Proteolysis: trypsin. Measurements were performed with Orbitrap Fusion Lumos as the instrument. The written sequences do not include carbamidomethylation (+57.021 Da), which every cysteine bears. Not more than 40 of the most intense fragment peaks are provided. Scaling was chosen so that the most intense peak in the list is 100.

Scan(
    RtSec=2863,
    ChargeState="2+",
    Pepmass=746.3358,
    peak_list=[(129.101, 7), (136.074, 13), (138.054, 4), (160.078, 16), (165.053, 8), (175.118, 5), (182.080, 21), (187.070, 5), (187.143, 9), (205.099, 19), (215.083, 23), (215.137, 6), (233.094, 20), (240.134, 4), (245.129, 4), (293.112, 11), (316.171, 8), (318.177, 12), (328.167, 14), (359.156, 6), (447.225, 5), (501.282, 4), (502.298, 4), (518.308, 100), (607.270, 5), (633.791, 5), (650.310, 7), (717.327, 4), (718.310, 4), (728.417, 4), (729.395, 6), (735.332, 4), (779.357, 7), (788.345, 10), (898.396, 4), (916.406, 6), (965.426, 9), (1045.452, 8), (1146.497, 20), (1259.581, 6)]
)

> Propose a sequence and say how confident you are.
1) MTITEQKYEGEY	99%

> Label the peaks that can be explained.
ion	m/z
immonium Y	136.074
y1	182.080
int. EG	187.070
int. TI-CO	187.143
a2	205.099
b2-H2O	215.083
int. TI	215.137
b2	233.094
y2-H2O	293.112
b3-H2O	328.167
int. TEQ	359.156
b4	447.225
y6	788.345
y7-H2O	898.396
y7	916.406
y8	1045.452
y9	1146.497
y10	1259.581

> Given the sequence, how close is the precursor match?
The calculated m/z comes out at 746.3372, for an error of -1.9 ppm.

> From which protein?
ATP-binding cassette sub-family D member 3 (ABCD3, P28288), residues 254 to 265.

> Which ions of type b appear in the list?
b2 and b4.